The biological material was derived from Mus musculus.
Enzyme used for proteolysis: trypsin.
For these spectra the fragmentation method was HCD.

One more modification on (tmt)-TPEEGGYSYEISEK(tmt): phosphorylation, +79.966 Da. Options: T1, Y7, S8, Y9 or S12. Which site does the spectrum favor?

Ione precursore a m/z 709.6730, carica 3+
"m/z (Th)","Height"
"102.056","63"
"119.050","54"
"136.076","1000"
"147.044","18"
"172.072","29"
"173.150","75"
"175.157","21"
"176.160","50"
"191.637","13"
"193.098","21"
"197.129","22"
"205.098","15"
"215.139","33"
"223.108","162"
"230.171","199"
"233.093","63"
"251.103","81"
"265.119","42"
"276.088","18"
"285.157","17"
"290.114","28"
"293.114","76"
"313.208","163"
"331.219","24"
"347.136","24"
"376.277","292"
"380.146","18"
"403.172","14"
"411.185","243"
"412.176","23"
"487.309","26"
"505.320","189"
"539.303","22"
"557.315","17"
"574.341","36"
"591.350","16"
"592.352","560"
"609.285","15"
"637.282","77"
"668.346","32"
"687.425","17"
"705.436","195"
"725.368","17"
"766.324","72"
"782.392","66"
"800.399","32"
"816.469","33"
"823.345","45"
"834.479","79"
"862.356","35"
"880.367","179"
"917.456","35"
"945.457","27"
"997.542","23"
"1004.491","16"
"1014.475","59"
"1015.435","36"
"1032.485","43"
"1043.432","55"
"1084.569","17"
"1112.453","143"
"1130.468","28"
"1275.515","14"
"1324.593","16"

What is seen for b(1)+ at 411.185, b(3)+ at 637.282 and b(6)+ at 880.367 fits T1 and does not fit Y7. The ion evidence from b(1)+ at 411.185, b(3)+ at 637.282 and b(6)+ at 880.367 matches a modified T1 and not a modification on S8. The ions b(1)+ at 411.185, b(3)+ at 637.282 and b(6)+ at 880.367 fit T1 and not Y9. The modified site is T1, giving (tmt)-T(ph)PEEGGYSYEISEK(tmt).

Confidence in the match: 99%
Labelled peaks: y(1)+ = 376.277 | y(2)+ = 505.320 | y(3)+ = 592.352 | y(4)+ = 705.436 | y(5)+ = 834.479 | y(6)+ = 997.542 | y(7)+ = 1084.569 | b(1)+ = 411.185 | b(3)+ = 637.282 | b(4)+ = 766.324 | b(5)+ = 823.345 | b(6)+ = 880.367 | b(7)+ = 1043.432 | b(8)+ = 1130.468 | y(2)-H2O+ = 487.309 | y(3)-H2O+ = 574.341 | y(4)-H2O+ = 687.425 | y(5)-H2O+ = 816.469 | b(3)-H3PO4+ = 539.303 | b(4)-H3PO4+ = 668.346 | b(5)-H3PO4+ = 725.368 | b(6)-H3PO4+ = 782.392 | b(6)-H2O+ = 862.356 | b(7)-H3PO4+ = 945.457 | b(8)-H3PO4+ = 1032.485 | b(8)-H2O+ = 1112.453 | b(9)-H2O+ = 1275.515 | b(10)-H3PO4+ = 1324.593 | a(3)+ = 609.285 | a(7)+ = 1015.435 | internal YS-CO = 223.108 | internal YS-H2O = 233.093 | internal YS = 251.103 | internal YE-CO = 265.119 | internal YE = 293.114 | internal SYE = 380.146 | immonium E = 102.056 | immonium Y = 136.076 | intact tag = 230.171